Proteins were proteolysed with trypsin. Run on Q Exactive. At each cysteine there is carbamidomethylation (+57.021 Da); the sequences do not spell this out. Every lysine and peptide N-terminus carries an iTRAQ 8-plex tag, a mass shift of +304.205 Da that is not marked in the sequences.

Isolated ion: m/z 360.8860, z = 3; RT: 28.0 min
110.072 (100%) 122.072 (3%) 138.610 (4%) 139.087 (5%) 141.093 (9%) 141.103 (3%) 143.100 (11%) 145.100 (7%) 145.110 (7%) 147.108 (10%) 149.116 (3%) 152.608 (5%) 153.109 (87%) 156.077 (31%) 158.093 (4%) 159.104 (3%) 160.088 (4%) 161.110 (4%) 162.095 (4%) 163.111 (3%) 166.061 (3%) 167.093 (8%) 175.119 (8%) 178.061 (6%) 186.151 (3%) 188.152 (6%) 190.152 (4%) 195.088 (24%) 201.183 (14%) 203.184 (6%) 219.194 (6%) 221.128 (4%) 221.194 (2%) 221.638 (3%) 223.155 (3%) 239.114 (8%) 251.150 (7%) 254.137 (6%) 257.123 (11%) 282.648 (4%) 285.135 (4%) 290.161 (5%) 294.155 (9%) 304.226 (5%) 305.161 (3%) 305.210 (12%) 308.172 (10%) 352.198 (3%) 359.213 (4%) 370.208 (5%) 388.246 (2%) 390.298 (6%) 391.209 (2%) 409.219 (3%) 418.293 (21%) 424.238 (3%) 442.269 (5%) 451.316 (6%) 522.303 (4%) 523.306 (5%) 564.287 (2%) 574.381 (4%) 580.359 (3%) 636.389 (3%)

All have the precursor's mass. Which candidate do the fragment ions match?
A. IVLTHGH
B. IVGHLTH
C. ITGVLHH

Selected: B, IVGHLTH.

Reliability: 98%
Labelled peaks:
immonium H: 110.072
y1: 156.077
y2-18: 239.114
y4^2+: 254.137
y2: 257.123
y5^2+: 282.648
VGH internal: 294.155
whole tag: 305.210
GHL internal: 308.172
y3-18: 352.198
y3: 370.208
a1: 390.298
GHLT internal: 409.219
b1: 418.293
y5: 564.287
b3: 574.381